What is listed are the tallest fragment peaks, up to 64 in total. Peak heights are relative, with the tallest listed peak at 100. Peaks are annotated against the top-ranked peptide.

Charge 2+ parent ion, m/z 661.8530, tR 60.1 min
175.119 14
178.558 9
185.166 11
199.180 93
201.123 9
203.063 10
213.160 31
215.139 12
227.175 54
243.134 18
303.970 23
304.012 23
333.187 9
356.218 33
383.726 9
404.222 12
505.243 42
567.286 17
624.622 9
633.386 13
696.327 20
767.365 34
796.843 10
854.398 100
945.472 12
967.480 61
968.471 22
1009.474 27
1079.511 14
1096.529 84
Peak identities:
175.119,y1 +R
333.187,y3 +GT
404.222,y4 +A
567.286,y5 +Y
696.327,y6 +E
767.365,y7 +A
854.398,y8 +S
967.480,y9 +L
1096.529,y10 +E
227.175,b2 +LI
356.218,b3 +E
1079.511,y10-NH3
199.180,a2
201.123,internal LS
215.139,internal IE-CO
243.134,internal IE
Peptide call: LIELSAEYAGTR
ID confidence: 0.99
PTMs: none | Elemental formula: C58H95N15O20 | Mass error: +2.8 ppm | Backbone bonds with an ion: 9 of 11 | Source protein: Complex I assembly factor ACAD9, mitochondrial (acad9, Q1ED16) | Residues: 328-339 | Protein's organism: Danio rerio | Neutral mass: 1321.691 Da | Residues the ladder does not order: G10-T11

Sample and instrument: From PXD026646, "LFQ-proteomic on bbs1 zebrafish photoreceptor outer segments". The biological material was derived from Danio rerio. Conditions of this sample: material: photoreceptor outer segments (retina); genotype: bbs1 knockout; time: adult, 5 months; extract: sucrose gradient enriched outer segments. Cleaved with trypsin. Instrument: Q Exactive HF; fragmentation: HCD.